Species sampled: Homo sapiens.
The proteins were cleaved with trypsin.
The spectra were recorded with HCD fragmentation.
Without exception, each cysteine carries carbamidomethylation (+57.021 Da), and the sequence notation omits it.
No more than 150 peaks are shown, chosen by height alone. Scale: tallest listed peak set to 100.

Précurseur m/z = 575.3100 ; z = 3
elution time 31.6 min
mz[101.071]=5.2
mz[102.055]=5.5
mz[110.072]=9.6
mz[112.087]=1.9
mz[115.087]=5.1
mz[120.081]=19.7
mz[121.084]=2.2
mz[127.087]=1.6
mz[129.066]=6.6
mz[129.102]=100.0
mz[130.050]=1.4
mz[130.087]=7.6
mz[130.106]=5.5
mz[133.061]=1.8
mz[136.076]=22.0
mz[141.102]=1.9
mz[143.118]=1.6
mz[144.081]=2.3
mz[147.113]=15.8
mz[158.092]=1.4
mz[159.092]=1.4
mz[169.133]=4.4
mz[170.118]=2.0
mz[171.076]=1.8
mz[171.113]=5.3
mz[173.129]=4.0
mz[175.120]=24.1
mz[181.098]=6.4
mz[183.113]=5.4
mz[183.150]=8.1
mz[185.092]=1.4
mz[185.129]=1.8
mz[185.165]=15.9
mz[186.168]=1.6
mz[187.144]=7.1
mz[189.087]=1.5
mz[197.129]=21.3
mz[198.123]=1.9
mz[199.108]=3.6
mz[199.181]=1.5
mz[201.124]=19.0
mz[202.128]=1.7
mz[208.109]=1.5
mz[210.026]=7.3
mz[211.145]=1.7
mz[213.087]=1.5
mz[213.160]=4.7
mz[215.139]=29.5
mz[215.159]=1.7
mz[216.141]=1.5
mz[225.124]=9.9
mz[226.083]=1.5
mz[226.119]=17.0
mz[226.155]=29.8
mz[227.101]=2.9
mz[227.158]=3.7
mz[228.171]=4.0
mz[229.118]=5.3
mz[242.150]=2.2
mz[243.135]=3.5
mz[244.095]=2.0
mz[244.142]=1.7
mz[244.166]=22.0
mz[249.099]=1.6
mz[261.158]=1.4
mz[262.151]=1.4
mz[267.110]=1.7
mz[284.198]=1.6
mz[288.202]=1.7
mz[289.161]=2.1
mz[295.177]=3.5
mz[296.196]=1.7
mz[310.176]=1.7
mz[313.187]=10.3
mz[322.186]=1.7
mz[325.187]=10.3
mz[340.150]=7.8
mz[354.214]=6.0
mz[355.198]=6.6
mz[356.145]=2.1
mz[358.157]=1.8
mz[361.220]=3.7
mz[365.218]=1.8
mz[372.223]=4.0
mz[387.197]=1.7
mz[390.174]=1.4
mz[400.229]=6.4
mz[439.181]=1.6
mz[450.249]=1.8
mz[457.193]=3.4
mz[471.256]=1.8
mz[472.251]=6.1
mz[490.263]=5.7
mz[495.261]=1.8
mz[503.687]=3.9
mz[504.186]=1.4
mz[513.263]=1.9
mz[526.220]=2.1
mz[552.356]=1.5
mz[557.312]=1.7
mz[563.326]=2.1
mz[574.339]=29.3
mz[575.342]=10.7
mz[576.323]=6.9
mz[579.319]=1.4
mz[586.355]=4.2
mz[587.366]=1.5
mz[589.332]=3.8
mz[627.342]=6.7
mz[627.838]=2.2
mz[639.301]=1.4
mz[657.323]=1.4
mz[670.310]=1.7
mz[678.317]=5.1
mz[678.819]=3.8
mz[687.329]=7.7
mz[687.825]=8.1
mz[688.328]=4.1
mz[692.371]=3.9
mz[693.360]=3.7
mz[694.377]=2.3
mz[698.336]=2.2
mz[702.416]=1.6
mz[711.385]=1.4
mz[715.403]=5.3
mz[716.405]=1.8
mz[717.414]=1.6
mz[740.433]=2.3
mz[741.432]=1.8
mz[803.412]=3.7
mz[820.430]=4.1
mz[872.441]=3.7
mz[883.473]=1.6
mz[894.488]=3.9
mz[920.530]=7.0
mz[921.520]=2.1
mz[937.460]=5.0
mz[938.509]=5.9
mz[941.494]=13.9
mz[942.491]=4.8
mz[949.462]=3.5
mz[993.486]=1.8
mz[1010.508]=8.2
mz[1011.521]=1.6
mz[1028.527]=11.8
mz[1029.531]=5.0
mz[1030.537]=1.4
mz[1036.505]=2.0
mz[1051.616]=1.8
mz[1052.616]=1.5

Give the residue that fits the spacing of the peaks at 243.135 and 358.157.
They sit 115.022 apart, and that matches aspartate (D) (residue mass 115.027).

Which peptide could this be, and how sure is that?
{"EIDIPKSPEETIQPK": "99%"}

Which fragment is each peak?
{"129.102": "y(1)-H2O", "226.155": "y(2)-H2O", "215.139": "a(2)", "244.166": "y(2)", "147.113": "y(1)", "941.494": "y(8)", "1028.527": "y(9)", "313.187": "PKS internal", "225.124": "b(2)-H2O", "1010.508": "y(9)-H2O", "340.150": "b(3)-H2O", "130.087": "y(1)-NH3", "627.342": "y(11)++", "355.198": "y(3)-NH3", "354.214": "y(3)-H2O", "102.055": "a(1)", "130.106": "y(1)-H2O M+1", "715.403": "y(6)", "101.071": "Q immonium", "1029.531": "y(9) M+1", "942.491": "y(8) M+1", "586.355": "y(5)", "372.223": "y(3)", "227.158": "y(2)-H2O M+1", "295.177": "PKS-H2O internal", "243.135": "b(2)", "457.193": "PEET internal", "698.336": "PEETIQ internal", "627.838": "y(11)++ M+1", "356.145": "PEE internal", "471.256": "y(8)++", "716.405": "y(6) M+1", "358.157": "b(3)", "717.414": "y(6) M+2", "216.141": "a(2) M+1", "1030.537": "y(9) M+2"}

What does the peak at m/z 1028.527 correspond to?
At m/z 1028.527 the ion is y(9), which denotes the last 9 residues (SPEETIQPK), charge 1+.